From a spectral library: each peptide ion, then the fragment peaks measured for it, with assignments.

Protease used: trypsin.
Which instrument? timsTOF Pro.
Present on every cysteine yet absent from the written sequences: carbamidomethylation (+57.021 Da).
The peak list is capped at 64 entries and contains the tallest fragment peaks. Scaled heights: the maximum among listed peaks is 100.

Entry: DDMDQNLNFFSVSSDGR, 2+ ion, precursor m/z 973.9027
707.323,100 <y7>
521.225,70 <y5>
854.390,38 <y8>
1116.504,35 <y10 isotope>
965.388,33 <prec-NH3 2+>
832.304,32 <b7>
1001.455,29 <y9>
1115.503,28 <y10>
605.179,25 <b5>
719.221,21 <b6>
1093.405,19 <b9>
434.192,17 <y4>
875.416,12
815.276,12 <b7-NH3>
1240.477,11 <b10>
702.203,10
477.127,10 <b4>
1076.391,10 <b9-NH3>
957.394,9
702.186,9
1093.438,9
1242.477,8
817.283,8
620.295,7 <y6>
1224.465,7
1228.587,7 <y11>
429.232,7
701.218,7
684.194,7
913.272,7
965.869,7
855.409,7
403.149,7
1343.633,6
477.116,6
504.193,6 <y5-NH3>
1039.522,6
603.289,6
929.320,6 <b8-NH3>
871.343,6
684.246,6
621.287,6
964.892,6 <prec-H2O 2+>
847.410,6
708.307,5
878.359,5
902.319,5
1342.797,5
966.915,5
794.365,5
787.291,5
385.109,5
607.186,5
525.240,5
1243.447,5
879.399,5
719.350,5
622.310,5
758.590,5
375.132,5
687.327,5
358.102,4
785.345,4
804.309,4 <a7>
Est. probability: 99%

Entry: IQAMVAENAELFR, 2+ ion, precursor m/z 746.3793
949.462,100 <y8>
1251.611,70 <y11 isotope>
1250.612,61 <y11>
1048.535,60 <y9>
680.834,47 <y12-H2O 2+>
878.422,25
749.388,24 <y6>
635.344,17 <y5>
879.438,17
748.859,17
313.189,16 <b3>
614.331,16 <b6>
296.543,15
313.177,15
515.291,15
416.225,14
626.811,13
681.826,12
313.209,12
878.445,12 <y7>
729.361,11
1050.552,11
204.116,11
373.182,11
1179.574,11 <y10>
855.491,11
402.227,11
729.236,11
618.761,10
431.230,10
231.110,10
432.852,10
524.769,10 <y9 2+>
556.274,10
385.187,10
646.642,10
403.136,9
626.359,9
1254.587,9
435.268,9 <y3>
444.229,9 <b4>
928.447,9 <b9>
322.185,9 <y2>
368.225,9
225.119,9 <b2-NH3>
242.144,9 <b2>
414.252,9
624.265,8
739.872,8
508.263,8
690.329,8
687.310,8
708.324,8
1049.436,8
823.385,8
989.882,8
546.297,8 <y4-H2O>
737.929,7
857.400,7 <b8>
932.442,7 <y8-NH3>
436.277,7
413.181,7
503.298,7
931.449,7 <y8-H2O>
Est. probability: 99%